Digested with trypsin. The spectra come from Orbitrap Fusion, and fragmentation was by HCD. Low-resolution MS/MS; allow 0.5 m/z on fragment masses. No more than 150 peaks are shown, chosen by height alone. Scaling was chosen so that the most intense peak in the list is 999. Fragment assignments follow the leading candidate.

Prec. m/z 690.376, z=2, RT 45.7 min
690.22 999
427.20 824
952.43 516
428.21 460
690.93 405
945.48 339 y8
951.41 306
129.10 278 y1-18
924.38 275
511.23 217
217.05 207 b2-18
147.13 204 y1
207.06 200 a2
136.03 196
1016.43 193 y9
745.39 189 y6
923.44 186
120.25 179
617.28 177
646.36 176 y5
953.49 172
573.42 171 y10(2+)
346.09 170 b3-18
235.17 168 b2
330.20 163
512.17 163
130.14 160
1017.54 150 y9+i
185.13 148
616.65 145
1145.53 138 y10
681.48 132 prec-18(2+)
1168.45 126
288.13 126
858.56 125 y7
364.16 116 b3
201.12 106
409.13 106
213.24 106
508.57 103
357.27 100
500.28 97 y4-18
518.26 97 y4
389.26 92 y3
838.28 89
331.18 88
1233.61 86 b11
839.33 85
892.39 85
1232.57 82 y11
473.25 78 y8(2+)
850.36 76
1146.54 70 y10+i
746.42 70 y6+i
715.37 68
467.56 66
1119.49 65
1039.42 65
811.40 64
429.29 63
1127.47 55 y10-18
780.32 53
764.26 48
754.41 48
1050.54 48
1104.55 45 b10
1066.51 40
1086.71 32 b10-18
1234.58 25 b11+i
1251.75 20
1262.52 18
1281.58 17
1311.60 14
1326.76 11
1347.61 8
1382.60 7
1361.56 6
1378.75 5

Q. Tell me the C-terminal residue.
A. Lysine, K.

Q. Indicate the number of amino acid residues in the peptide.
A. It contains 12 residues.

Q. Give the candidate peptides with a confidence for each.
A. FSEASLVKELEK (confidence 99%)

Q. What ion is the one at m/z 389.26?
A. The peak at m/z 389.26 comes from y3, that is, the last 3 residues (LEK), charge 1+.